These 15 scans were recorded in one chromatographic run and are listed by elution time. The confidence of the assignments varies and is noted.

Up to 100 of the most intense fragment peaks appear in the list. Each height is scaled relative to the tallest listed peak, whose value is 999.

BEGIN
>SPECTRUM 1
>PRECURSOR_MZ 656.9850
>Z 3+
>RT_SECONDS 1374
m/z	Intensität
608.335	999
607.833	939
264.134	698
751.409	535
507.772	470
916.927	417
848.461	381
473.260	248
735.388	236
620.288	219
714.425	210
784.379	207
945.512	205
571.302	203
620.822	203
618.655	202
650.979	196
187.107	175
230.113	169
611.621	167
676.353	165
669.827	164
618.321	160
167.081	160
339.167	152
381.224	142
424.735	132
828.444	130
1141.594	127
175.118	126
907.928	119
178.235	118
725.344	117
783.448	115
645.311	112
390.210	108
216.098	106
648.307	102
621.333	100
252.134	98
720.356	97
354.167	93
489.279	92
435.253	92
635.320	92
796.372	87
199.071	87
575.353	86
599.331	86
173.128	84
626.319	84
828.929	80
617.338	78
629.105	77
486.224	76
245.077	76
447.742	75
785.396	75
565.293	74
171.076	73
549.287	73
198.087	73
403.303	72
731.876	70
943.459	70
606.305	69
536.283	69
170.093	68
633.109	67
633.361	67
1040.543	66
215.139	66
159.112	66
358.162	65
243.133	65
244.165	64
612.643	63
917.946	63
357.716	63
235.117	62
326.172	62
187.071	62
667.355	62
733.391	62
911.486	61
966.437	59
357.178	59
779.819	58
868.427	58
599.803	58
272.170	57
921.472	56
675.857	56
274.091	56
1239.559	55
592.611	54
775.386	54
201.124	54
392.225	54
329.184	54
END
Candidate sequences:
  QSSVTQVTEQS(+79.97)PKVQSR (prob. 99%)
Error: +0.9 ppm
Share of listed intensity explained: 21%
Matched peaks: 175.118 (y1), 390.210 (y3), 489.279 (y4), 714.425 (y6), 357.716 (y6++), 1239.559 (y10), 620.288 (y10++), 669.827 (y11++), 784.379 (y13++), 216.098 (b2), 783.448 (y7-H3PO4), 392.225 (y7-H3PO4++), 1040.543 (y9-H3PO4), 1141.594 (y10-H3PO4), 571.302 (y10-H3PO4++), 725.344 (y12-NH3++), 735.388 (y13-H3PO4++), 828.444 (y15-H3PO4++), 868.427 (y15-H2O++), 198.087 (b2-H2O), 199.071 (b2-NH3), 486.224 (b5-NH3), 650.979 (parent-H2O+++), 329.184 (internal VTQ)

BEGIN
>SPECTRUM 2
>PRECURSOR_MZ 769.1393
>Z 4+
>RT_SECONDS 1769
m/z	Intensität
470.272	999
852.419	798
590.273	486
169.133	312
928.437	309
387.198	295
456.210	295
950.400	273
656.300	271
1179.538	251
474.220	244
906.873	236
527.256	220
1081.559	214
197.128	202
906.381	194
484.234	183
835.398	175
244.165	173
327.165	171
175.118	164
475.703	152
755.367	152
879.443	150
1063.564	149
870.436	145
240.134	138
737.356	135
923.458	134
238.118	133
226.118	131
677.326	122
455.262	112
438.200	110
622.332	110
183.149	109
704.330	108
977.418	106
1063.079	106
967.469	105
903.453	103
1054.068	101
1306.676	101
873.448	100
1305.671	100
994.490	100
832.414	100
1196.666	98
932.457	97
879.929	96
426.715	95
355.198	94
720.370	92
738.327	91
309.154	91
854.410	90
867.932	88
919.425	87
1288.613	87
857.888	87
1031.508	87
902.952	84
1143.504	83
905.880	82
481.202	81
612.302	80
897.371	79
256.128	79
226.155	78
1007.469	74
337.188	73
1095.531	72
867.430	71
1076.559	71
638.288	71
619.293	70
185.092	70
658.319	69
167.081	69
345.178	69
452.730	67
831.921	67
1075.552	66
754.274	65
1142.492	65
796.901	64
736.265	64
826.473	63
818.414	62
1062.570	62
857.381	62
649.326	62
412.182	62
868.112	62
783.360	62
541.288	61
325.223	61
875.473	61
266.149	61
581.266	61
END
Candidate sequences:
  ESKEPTQKPSPHPVKPLTAAPVEAS(+79.97)PDR (prob. 90%)
Error: -0.0 ppm
Share of listed intensity explained: 35%
Matched peaks: 175.118 (y1), 387.198 (y3), 754.274 (y6), 950.400 (y8), 475.703 (y8++), 345.178 (b3), 474.220 (b4), 1062.570 (b20++), 527.256 (y5-H3PO4), 656.300 (y6-H3PO4), 736.265 (y6-H2O), 755.367 (y7-H3PO4), 852.419 (y8-H3PO4), 426.715 (y8-H3PO4++), 923.458 (y9-H3PO4), 994.490 (y10-H3PO4), 1288.613 (y12-H2O), 1305.671 (y13-H3PO4), 327.165 (b3-H2O), 456.210 (b4-H2O), 783.360 (b7-NH3), 1095.531 (b10-NH3), 875.473 (b16-H2O++), 1054.068 (b20-NH3++), 240.134 (internal AAP), 325.223 (internal PVK), 337.188 (internal KEP-H2O), 355.198 (internal KEP), 455.262 (internal PTQK), 1063.079 (b20++ isotope), 1306.676 (y13-H3PO4 isotope)

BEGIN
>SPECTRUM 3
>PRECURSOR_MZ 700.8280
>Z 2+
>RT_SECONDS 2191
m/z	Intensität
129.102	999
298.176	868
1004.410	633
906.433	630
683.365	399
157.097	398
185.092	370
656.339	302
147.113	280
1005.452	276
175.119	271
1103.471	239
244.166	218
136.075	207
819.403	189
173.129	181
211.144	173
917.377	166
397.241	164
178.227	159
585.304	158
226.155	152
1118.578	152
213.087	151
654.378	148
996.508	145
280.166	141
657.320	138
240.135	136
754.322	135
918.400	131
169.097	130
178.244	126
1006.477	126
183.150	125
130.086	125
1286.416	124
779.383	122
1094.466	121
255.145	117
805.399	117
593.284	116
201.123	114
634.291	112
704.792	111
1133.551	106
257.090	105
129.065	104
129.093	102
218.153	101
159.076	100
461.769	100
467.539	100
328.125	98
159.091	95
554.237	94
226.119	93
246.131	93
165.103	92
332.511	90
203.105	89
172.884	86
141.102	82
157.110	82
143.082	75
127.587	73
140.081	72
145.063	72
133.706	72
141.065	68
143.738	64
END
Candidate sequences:
  SPLVSYAAS(+79.97)GGSPK (prob. 50%)
  SPLVSYAASGGS(+79.97)PK (prob. 45%)
Positional isomers that this scan does not fully resolve.
Matched peaks, taking the likeliest candidate: 147.113 (y1), 244.166 (y2), 754.322 (y8), 917.377 (y9), 1004.410 (y10), 1103.471 (y11), 657.320 (y13++), 185.092 (b2), 298.176 (b3), 397.241 (b4), 129.102 (y1-H2O), 130.086 (y1-NH3), 226.155 (y2-H2O), 585.304 (y7-H3PO4), 656.339 (y8-H3PO4), 819.403 (y9-H3PO4), 906.433 (y10-H3PO4), 1118.578 (y12-H3PO4), 280.166 (b3-H2O), 157.097 (a2), 143.082 (internal AA), 183.150 (internal PL-CO), 211.144 (internal PL), 136.075 (imm. Y)

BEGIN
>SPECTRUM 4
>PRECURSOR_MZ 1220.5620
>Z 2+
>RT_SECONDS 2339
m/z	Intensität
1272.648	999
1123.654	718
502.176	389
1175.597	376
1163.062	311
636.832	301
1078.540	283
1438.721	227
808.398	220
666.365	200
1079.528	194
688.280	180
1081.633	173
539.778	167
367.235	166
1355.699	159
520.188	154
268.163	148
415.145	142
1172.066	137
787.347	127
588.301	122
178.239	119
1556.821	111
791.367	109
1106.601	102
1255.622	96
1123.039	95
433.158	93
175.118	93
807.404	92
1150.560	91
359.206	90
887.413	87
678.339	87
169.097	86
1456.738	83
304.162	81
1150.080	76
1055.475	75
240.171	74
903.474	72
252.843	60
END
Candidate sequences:
  (+42.01)-SSDTSPAVVTT(+79.97)PPPPSMPHKER (prob. 95%)
Error: -1.9 ppm
Share of listed intensity explained: 55%
Matched peaks: 175.118 (y1), 304.162 (y2), 666.365 (y5), 1078.540 (y9), 1175.597 (y10), 1272.648 (y11), 636.832 (y11++), 433.158 (b4), 520.188 (b5), 688.280 (b7), 787.347 (b8), 1255.622 (y11-NH3), 1355.699 (y12-H3PO4), 678.339 (y12-H3PO4++), 1456.738 (y13-H3PO4), 415.145 (b4-H2O), 502.176 (b5-H2O), 169.097 (internal PA), 268.163 (internal PAV), 367.235 (internal PAVV)

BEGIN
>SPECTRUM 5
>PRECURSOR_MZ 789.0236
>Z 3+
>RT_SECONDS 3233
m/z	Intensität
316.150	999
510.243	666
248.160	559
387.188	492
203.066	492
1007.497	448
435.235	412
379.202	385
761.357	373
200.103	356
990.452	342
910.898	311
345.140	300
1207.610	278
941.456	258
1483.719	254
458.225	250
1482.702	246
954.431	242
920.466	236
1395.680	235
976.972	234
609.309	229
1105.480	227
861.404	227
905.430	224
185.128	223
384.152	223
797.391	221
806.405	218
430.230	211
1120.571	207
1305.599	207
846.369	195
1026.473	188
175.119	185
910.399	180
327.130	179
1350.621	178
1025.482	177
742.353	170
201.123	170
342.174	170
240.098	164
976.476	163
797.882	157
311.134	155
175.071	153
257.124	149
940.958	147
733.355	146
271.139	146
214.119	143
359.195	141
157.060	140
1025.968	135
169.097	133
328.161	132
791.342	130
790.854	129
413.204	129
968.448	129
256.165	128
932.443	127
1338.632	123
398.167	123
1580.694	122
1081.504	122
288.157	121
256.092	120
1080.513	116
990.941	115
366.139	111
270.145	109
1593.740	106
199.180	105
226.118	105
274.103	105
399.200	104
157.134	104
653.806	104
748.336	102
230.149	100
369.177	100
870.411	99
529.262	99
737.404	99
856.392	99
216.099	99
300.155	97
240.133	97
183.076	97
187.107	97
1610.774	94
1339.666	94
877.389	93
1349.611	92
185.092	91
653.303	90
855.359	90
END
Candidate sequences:
  SDIAAAQQSGMSLSNS(+79.97)KVMMTK (prob. 95%)
Error: -1.5 ppm
Share of listed intensity explained: 59%
Matched peaks: 248.160 (y2), 379.202 (y3), 510.243 (y4), 609.309 (y5), 737.404 (y6), 1105.480 (y9), 1305.599 (y11), 653.303 (y11++), 1580.694 (y14), 790.854 (y14++), 954.431 (y17++), 203.066 (b2), 316.150 (b3), 387.188 (b4), 458.225 (b5), 529.262 (b6), 230.149 (y2-H2O), 920.466 (y8-H3PO4), 1007.497 (y9-H3PO4), 1207.610 (y11-H3PO4), 1395.680 (y13-H3PO4), 1482.702 (y14-H3PO4), 1610.774 (y15-H3PO4), 846.369 (y15-NH3++), 910.399 (y16-NH3++), 905.430 (y17-H3PO4++), 940.958 (y18-H3PO4++), 976.476 (y19-H3PO4++), 369.177 (b4-H2O), 175.071 (a2), 288.157 (a3), 359.195 (a4), 430.230 (a5), 157.134 (internal IA-CO), 185.128 (internal IA), 200.103 (internal AQ), 201.123 (internal SL), 214.119 (internal AAA), 216.099 (internal QS), 256.165 (internal IAA), 257.124 (internal QQ), 271.139 (internal AAQ), 300.155 (internal DIA), 328.161 (internal AQQ), 399.200 (internal AAQQ), 653.806 (y11++ isotope), 910.898 (y16-NH3++ isotope), 941.456 (y18-H3PO4++ isotope), 976.972 (y19-H3PO4++ isotope)

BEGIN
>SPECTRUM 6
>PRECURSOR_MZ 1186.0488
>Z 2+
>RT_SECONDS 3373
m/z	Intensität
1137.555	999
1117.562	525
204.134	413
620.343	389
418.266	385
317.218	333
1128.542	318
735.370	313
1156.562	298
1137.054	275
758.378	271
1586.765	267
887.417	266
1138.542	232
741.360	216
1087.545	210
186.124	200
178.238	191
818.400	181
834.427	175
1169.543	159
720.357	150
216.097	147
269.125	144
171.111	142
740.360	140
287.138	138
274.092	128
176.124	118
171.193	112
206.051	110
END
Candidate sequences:
  AGSASQGKAETVS(+79.97)PGEVDAMTLGK (prob. 98%)
Error: +2.4 ppm
Share of listed intensity explained: 66%
Matched peaks: 204.134 (y2), 317.218 (y3), 418.266 (y4), 620.343 (y6), 735.370 (y7), 834.427 (y8), 1117.562 (y11), 216.097 (b3), 287.138 (b4), 758.378 (b9), 887.417 (b10), 1087.545 (b12), 186.124 (y2-H2O), 1586.765 (y16-H3PO4), 269.125 (b4-H2O), 740.360 (b9-H2O), 741.360 (b9-NH3), 1156.562 (b13-H3PO4), 1137.054 (parent-H3PO4++), 171.111 (internal LG)

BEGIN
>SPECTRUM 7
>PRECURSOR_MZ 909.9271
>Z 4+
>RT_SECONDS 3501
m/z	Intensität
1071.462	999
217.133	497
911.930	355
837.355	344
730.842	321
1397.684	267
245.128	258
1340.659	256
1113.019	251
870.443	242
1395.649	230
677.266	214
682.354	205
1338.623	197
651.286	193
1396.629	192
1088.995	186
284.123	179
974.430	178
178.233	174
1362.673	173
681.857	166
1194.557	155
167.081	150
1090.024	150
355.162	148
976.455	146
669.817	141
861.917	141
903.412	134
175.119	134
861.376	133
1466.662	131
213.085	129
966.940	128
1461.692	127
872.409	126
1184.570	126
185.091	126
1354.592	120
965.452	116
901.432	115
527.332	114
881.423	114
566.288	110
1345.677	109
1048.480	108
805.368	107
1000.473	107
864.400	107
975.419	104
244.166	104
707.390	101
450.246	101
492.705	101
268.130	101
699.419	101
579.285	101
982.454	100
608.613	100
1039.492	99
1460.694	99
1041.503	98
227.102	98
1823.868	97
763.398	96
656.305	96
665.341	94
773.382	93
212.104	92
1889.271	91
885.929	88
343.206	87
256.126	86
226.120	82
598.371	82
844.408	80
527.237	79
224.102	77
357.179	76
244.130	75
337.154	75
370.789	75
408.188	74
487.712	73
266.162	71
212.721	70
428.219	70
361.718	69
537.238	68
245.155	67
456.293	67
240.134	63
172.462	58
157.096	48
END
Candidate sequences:
  (-17.03)-QRS(+79.97)LEKGPSLSVDPEGAPSTAAGPGLPHGEGSTAC(+57.02)R (prob. 85%)
Error: +3.2 ppm
Share of listed intensity explained: 51%
Matched peaks: 175.119 (y1), 651.286 (y6), 837.355 (y8), 974.430 (y9), 487.712 (y9++), 1071.462 (y10), 1184.570 (y11), 1338.623 (y13), 669.817 (y13++), 1395.649 (y14), 1466.662 (y15), 911.930 (y19++), 1088.995 (y23++), 864.400 (y27+++), 677.266 (b5), 805.368 (b6), 1345.677 (b12), 1460.694 (b13), 730.842 (b13++), 872.409 (b16++), 527.237 (y10-H2O++), 903.412 (y19-NH3++), 966.940 (y21-H2O++), 450.246 (b4-H3PO4), 579.285 (b5-H3PO4), 707.390 (b6-H3PO4), 681.857 (b13-H3PO4++), 1113.019 (b22-NH3++), 157.096 (internal PS-CO), 167.081 (internal PS-H2O), 185.091 (internal PS), 212.104 (internal GPG), 226.120 (internal GAP), 227.102 (internal PE), 244.130 (internal TAA), 284.123 (internal PEG), 355.162 (internal PEGA), 357.179 (internal APST), 682.354 (b13-H3PO4++ isotope), 1461.692 (b13 isotope)

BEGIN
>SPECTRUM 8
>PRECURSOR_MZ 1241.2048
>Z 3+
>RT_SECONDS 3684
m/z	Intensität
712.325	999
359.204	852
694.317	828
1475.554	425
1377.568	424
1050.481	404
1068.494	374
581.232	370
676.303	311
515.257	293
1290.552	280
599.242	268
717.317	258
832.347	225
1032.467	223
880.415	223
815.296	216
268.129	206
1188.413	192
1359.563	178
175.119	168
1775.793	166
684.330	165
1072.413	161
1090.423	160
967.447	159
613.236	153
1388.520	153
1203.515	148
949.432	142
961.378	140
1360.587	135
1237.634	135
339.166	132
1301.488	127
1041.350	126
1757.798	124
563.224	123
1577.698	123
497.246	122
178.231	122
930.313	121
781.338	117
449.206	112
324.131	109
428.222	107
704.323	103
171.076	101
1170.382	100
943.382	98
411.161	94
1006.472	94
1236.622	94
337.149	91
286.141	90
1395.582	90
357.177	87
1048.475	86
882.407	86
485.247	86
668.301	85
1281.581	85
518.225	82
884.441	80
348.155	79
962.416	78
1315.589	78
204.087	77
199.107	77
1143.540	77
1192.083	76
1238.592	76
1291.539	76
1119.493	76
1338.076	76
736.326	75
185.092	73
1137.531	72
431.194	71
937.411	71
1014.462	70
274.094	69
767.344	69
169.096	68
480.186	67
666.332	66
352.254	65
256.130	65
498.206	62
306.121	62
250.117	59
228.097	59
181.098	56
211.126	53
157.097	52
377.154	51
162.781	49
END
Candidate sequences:
  GEHSSTLPASTPSYTSGTSPTSLSSLEEDSDSS(+79.97)PSR (prob. 90%)
  GEHSSTLPASTPSYTSGTSPTSLSSLEEDSDS(+79.97)SPSR (prob. 5%)
Positional isomers that this scan does not fully resolve.
Error: +3.4 ppm
Share of listed intensity explained: 67%
Matched peaks, taking the likeliest candidate: 175.119 (y1), 359.204 (y3), 613.236 (y5), 815.296 (y7), 930.313 (y8), 1188.413 (y10), 1301.488 (y11), 1388.520 (y12), 1475.554 (y13), 324.131 (b3), 411.161 (b4), 599.242 (b6), 712.325 (b7), 880.415 (b9), 967.447 (b10), 1068.494 (b11), 428.222 (y4-H3PO4), 515.257 (y5-H3PO4), 717.317 (y7-H3PO4), 832.347 (y8-H3PO4), 961.378 (y9-H3PO4), 1041.350 (y9-H2O), 1090.423 (y10-H3PO4), 1203.515 (y11-H3PO4), 1290.552 (y12-H3PO4), 1377.568 (y13-H3PO4), 1577.698 (y15-H3PO4), 1775.793 (y17-H3PO4), 306.121 (b3-H2O), 480.186 (b5-H2O), 581.232 (b6-H2O), 694.317 (b7-H2O), 949.432 (b10-H2O), 1050.481 (b11-H2O), 684.330 (a7), 157.097 (internal PS-CO), 169.096 (internal PA), 181.098 (internal TP-H2O), 185.092 (internal PS), 199.107 (internal TP), 256.130 (internal PAS), 268.129 (internal STP-H2O), 286.141 (internal STP), 348.155 (internal PSY), 357.177 (internal PAST), 449.206 (internal TPSY)

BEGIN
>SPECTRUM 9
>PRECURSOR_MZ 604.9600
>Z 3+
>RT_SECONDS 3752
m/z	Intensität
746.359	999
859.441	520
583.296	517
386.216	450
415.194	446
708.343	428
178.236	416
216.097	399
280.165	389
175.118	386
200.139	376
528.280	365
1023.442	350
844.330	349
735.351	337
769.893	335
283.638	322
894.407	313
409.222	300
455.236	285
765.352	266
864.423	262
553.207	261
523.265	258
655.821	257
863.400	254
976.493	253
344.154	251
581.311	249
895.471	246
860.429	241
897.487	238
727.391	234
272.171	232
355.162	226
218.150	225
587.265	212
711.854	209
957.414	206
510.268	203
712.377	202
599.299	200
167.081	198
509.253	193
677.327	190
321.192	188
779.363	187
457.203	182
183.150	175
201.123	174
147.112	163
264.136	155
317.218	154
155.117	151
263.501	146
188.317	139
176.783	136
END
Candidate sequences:
  TNQAILSQLYQS(+79.97)PNR (prob. 99%)
Error: +0.8 ppm
Share of listed intensity explained: 37%
Matched peaks: 175.118 (y1), 386.216 (y3), 553.207 (y4), 844.330 (y6), 957.414 (y7), 735.351 (y12++), 216.097 (b2), 344.154 (b3), 415.194 (b4), 528.280 (b5), 455.236 (y4-H3PO4), 583.296 (y5-H3PO4), 746.359 (y6-H3PO4), 859.441 (y7-H3PO4), 510.268 (b5-H2O)

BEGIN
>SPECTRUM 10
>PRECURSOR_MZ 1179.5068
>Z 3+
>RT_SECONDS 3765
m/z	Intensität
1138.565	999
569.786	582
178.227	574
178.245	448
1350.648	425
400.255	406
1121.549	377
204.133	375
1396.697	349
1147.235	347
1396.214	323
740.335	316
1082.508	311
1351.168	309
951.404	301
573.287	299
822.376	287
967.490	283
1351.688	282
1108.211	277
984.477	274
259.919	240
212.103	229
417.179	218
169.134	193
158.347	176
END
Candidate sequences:
  DGS(+79.97)GENLAAS(+79.97)QERLPSDGELPDPGPC(+57.02)AQQPVGK (prob. 25%)
  DGS(+79.97)GENLAASQERLPS(+79.97)DGELPDPGPC(+57.02)AQQPVGK (prob. 25%)
  DGSGENLAAS(+79.97)QERLPS(+79.97)DGELPDPGPC(+57.02)AQQPVGK (prob. 10%)
Positional isomers that this scan does not fully resolve.
Matched peaks, taking the likeliest candidate: 204.133 (y2), 400.255 (y4), 1138.565 (y11), 569.786 (y11++), 1350.648 (y13), 1121.549 (y11-NH3)

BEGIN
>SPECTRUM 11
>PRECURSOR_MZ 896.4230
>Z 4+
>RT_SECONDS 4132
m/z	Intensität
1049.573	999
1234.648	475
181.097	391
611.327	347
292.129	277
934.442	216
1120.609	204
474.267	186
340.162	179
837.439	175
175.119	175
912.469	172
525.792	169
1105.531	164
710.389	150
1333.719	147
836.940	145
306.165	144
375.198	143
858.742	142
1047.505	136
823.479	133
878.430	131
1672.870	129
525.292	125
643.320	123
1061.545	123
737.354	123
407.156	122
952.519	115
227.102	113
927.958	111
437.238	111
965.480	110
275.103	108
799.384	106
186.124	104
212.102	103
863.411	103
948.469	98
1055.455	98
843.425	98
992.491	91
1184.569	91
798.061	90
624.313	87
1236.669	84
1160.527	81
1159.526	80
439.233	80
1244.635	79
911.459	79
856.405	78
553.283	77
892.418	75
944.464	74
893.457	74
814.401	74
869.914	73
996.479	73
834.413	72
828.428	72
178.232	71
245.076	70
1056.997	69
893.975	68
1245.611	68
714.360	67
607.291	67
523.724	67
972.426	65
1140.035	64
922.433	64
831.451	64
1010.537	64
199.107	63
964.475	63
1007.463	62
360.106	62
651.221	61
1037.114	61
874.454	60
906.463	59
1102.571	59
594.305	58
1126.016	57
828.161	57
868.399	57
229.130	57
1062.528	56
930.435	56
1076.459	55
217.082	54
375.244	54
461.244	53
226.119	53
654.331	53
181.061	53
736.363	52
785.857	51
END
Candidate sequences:
  YQDEDTPPLEHS(+79.97)PAHLPNQVNAPELVHVAER (prob. 60%)
  YQDEDT(+79.97)PPLEHSPAHLPNQVNAPELVHVAER (prob. 40%)
Positional isomers that this scan does not fully resolve.
Matched peaks, taking the likeliest candidate: 175.119 (y1), 375.198 (y3), 474.267 (y4), 611.327 (y5), 306.165 (y5++), 710.389 (y6), 823.479 (y7), 952.519 (y8), 1049.573 (y9), 525.292 (y9++), 1120.609 (y10), 1234.648 (y11), 1333.719 (y12), 1672.870 (y15), 836.940 (y15++), 944.464 (y25+++), 292.129 (b2), 407.156 (b3), 651.221 (b5), 594.305 (y5-NH3), 828.428 (y15-NH3++), 275.103 (b2-NH3), 1126.016 (b20-H3PO4++), 340.162 (internal PNQ), 360.106 (internal DED), 437.238 (internal PPLE), 624.313 (internal PNQVNA), 837.439 (y15++ isotope)

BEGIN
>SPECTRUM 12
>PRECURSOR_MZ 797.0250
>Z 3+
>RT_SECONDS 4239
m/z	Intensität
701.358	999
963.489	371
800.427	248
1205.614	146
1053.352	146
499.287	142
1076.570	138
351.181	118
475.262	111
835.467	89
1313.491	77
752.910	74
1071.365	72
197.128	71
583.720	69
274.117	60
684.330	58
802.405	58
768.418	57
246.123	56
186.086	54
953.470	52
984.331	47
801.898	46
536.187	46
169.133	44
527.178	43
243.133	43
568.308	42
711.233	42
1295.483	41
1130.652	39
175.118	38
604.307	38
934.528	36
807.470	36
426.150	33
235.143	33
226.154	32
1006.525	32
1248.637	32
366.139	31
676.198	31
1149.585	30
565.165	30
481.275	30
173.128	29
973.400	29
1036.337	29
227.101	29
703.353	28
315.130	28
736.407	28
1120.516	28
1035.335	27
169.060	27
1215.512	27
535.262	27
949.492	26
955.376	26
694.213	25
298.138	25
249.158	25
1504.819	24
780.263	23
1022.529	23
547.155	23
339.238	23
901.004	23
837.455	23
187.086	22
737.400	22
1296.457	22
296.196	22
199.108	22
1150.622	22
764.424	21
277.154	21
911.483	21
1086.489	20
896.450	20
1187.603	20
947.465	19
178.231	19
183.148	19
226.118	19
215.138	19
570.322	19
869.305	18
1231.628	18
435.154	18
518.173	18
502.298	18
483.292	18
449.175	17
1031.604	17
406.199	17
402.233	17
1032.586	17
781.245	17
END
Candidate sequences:
  QNS(+79.97)ATESADSIEIYVPEAQTR (prob. 75%)
  QNSAT(+79.97)ESADSIEIYVPEAQTR (prob. 20%)
Positional isomers that this scan does not fully resolve.
Matched peaks, taking the likeliest candidate: 175.118 (y1), 475.262 (y4), 604.307 (y5), 701.358 (y6), 351.181 (y6++), 800.427 (y7), 963.489 (y8), 1076.570 (y9), 1205.614 (y10), 711.233 (b6), 869.305 (b8), 984.331 (b9), 1071.365 (b10), 1313.491 (b12), 684.330 (y6-NH3), 1187.603 (y10-H2O), 565.165 (b5-NH3), 694.213 (b6-NH3), 780.263 (b7-H2O), 781.245 (b7-NH3), 1053.352 (b10-H2O), 1215.512 (b12-H3PO4), 1295.483 (b12-H2O), 1296.457 (b12-NH3), 169.133 (internal VP-CO), 197.128 (internal VP), 199.108 (internal PE-CO), 215.138 (internal IE-CO), 227.101 (internal PE), 243.133 (internal IE), 249.158 (internal IY-CO), 277.154 (internal IY), 298.138 (internal PEA), 406.199 (internal EIY)

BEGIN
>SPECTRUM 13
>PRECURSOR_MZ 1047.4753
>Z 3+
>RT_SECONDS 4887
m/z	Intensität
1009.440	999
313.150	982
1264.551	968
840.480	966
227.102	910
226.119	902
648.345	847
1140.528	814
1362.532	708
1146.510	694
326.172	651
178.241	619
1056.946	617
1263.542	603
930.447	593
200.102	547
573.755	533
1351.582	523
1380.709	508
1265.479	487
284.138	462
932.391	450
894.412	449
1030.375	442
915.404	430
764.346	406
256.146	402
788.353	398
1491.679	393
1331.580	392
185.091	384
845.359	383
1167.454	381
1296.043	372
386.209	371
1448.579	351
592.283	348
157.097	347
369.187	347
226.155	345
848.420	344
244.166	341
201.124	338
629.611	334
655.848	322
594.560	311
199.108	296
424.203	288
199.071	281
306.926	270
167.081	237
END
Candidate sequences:
  KPSLVSDLPWEGASPQSPSFSGSEDSGS(+79.97)PK (prob. 55%)
  KPSLVSDLPWEGASPQSPSFSGSEDS(+79.97)GSPK (prob. 25%)
  KPSLVSDLPWEGASPQSPSFSGS(+79.97)EDSGSPK (prob. 10%)
Positional isomers that this scan does not fully resolve.
Matched peaks, taking the likeliest candidate: 244.166 (y2), 1030.375 (y10), 1448.579 (y14), 226.155 (b2), 157.097 (b3++), 840.480 (b8), 1380.709 (b13), 788.353 (y8-H3PO4), 845.359 (y9-H3PO4), 932.391 (y10-H3PO4), 1263.542 (y13-H3PO4), 930.447 (b18-NH3++), 313.150 (internal SPQ), 326.172 (internal DLP)

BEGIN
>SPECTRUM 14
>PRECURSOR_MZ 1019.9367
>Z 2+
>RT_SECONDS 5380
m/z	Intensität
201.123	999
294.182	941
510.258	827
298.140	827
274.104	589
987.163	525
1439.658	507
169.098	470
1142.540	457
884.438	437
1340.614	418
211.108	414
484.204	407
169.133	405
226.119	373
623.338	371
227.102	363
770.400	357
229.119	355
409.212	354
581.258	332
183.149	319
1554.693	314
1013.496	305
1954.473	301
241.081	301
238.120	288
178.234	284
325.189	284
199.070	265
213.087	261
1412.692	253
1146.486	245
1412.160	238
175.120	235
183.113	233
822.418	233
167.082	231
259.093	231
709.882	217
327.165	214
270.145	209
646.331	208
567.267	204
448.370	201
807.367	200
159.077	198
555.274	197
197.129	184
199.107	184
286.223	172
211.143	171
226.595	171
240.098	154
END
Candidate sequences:
  EVSADVS(+79.97)EEENFLTDFK (prob. 98%)
Error: +6.5 ppm
Share of listed intensity explained: 52%
Matched peaks: 294.182 (y2), 409.212 (y3), 510.258 (y4), 623.338 (y5), 770.400 (y6), 884.438 (y7), 1013.496 (y8), 1142.540 (y9), 229.119 (b2), 1340.614 (y11-H3PO4), 1439.658 (y12-H3PO4), 1554.693 (y13-H3PO4), 211.108 (b2-H2O), 298.140 (b3-H2O), 484.204 (b5-H2O), 201.123 (a2), 159.077 (internal SA), 241.081 (internal EE-H2O), 259.093 (internal EE), 274.104 (internal SAD)

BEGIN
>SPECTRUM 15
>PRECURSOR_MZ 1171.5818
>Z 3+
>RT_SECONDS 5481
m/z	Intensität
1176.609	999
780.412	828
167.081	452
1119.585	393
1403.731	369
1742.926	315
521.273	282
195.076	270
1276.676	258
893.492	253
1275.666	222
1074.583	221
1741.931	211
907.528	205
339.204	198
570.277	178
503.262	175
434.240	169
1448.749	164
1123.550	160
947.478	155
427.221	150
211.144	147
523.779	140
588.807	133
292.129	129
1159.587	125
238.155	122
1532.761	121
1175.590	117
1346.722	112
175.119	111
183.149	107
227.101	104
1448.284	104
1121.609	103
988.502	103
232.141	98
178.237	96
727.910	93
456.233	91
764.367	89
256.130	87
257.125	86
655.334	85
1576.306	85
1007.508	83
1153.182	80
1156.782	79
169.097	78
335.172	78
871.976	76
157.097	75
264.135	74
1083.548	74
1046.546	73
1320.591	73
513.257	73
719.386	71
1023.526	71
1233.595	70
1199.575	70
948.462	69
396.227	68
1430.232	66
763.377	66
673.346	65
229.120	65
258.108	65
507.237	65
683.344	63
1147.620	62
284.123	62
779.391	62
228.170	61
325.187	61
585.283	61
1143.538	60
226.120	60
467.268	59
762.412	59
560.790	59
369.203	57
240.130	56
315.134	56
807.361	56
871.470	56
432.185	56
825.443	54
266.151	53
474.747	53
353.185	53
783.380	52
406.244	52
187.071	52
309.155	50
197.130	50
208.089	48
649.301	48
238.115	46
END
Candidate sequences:
  VS(+79.97)PPASPTLDVELGAGEAPLQGAVGPELPLGGSHGR (prob. 75%)
  VSPPAS(+79.97)PTLDVELGAGEAPLQGAVGPELPLGGSHGR (prob. 20%)
Positional isomers that this scan does not fully resolve.
Matched peaks, taking the likeliest candidate: 175.119 (y1), 232.141 (y2), 369.203 (y3), 456.233 (y4), 513.257 (y5), 257.125 (y5++), 570.277 (y6), 780.412 (y8), 893.492 (y9), 1119.585 (y11), 1176.609 (y12), 588.807 (y12++), 1275.666 (y13), 1346.722 (y14), 1403.731 (y15), 1741.931 (y18), 871.470 (y18++), 762.412 (y8-H2O), 763.377 (y8-NH3), 503.262 (y10-NH3++), 1159.587 (y12-NH3), 169.097 (b2-H3PO4), 266.151 (b3-H3PO4), 434.240 (b5-H3PO4), 521.273 (b6-H3PO4), 719.386 (b8-H3PO4), 947.478 (b10-H3PO4), 1046.546 (b11-H3PO4), 1175.590 (b12-H3PO4), 157.097 (internal VG), 183.149 (internal PL-CO), 187.071 (internal GE), 211.144 (internal PL), 227.101 (internal PE), 229.120 (internal LD), 256.130 (internal PAS), 258.108 (internal AGE), 284.123 (internal GPE), 325.187 (internal AVGP), 339.204 (internal PLQ), 396.227 (internal PLQG), 427.221 (internal PTLD), 655.334 (internal PTLDVE), 871.976 (y18++ isotope), 1276.676 (y13 isotope), 1742.926 (y18 isotope)

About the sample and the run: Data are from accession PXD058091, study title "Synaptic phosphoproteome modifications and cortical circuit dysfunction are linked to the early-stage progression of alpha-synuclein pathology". Organism of origin: Mus musculus. Experimental condition: strain: C57; material: sensorimotor cortex homogenate; treatment: alpha-synuclein preformed fibrils; time: 3 months post-injection; extract: phosphopeptide enrichment (PolyMAC). Protease used: trypsin. Run on Orbitrap Fusion Lumos, fragmented with HCD.